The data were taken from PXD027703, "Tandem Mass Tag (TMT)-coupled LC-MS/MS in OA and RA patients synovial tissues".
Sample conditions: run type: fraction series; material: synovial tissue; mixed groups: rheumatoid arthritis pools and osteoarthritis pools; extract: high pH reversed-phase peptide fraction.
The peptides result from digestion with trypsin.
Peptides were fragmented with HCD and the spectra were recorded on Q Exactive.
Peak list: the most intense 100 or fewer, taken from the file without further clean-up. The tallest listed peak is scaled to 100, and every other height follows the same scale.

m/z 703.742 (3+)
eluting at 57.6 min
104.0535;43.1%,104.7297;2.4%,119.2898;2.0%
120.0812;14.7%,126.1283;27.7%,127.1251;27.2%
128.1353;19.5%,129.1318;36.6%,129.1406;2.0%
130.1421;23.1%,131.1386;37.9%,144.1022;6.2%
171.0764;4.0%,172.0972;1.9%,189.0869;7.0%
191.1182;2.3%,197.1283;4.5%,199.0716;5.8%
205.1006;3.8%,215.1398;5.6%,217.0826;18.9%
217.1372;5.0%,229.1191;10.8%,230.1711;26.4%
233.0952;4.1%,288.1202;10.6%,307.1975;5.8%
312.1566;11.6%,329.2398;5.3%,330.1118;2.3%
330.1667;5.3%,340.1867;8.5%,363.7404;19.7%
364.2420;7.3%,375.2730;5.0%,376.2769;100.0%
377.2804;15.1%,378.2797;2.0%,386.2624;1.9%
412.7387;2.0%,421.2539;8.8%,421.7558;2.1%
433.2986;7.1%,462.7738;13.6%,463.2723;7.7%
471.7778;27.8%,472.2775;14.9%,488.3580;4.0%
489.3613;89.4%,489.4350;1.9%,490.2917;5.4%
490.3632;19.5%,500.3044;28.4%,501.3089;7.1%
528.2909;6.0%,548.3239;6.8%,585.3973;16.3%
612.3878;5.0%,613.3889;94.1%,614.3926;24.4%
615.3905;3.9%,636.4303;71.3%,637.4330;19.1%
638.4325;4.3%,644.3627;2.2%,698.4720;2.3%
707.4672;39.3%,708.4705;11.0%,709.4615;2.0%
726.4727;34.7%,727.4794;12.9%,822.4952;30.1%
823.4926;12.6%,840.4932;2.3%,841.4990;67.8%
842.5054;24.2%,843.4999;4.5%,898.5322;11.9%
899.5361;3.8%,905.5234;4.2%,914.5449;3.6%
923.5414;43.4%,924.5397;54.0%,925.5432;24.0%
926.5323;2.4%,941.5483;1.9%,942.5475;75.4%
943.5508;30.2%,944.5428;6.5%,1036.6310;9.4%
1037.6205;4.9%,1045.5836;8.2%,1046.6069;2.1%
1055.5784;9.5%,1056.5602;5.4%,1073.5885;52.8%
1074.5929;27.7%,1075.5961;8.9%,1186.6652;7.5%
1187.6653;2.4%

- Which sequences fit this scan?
  [TMT6plex]-VGNIIDTMITDAFLK[TMT6plex]
Assignment confidence: 99%
Also possible: none in contention

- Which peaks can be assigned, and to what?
  376.2769 y1+, 613.3889 b4+, 489.3613 y2+, 942.5475 b7+, 636.4303 y3+, 841.4990 b6+, 924.5397 b7-H2O+, 1073.5885 b8+, 923.5414 y6+, 104.0535 immonium M, 707.4672 y4+, 131.1386 reporter, 129.1318 reporter, 726.4727 b5+, 943.5508 b7+ M+1, 822.4952 y5+, 500.3044 b3+, 126.1283 reporter, 1074.5929 b8+ M+1, 127.1251 reporter, 230.1711 whole tag, 614.3926 b4+ M+1, 842.5054 b6+ M+1, 925.5432 b7-H2O+ M+1, 130.1421 reporter, 128.1353 reporter, 490.3632 y2+ M+1, 637.4330 y3+ M+1, 217.0826 int DT, 585.3973 a4+, 377.2804 y1+ M+1, 120.0812 immonium F, 727.4794 b5+ M+1, 823.4926 y5+ M+1, 312.1566 int IDT-H2O, 708.4705 y4+ M+1, 229.1191 int ID, 288.1202 int TDA, 1055.5784 b8-H2O+, 1036.6310 y7+, 1075.5961 b8+ M+2, 1186.6652 b9+, 501.3089 b3+ M+1, 189.0869 int DT-CO, 199.0716 int DT-H2O, 215.1398 int IT, 1056.5602 b8-NH3+, 330.1667 int IDT, 329.2398 b1+, 197.1283 int IT-H2O, 638.4325 y3+ M+2, 905.5234 y6-H2O+, 233.0952 int TM, 615.3905 b4+ M+2, 205.1006 int TM-CO, 1187.6653 b9+ M+1, 378.2797 y1+ M+2, 129.1406 reporter, 386.2624 b2+

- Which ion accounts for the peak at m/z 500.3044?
  Ion b3+ is the peak at m/z 500.3044: the first 3 residues (VGN), charge 1+.

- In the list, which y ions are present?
  y1, y2, y3, y4, y5, y6 and y7.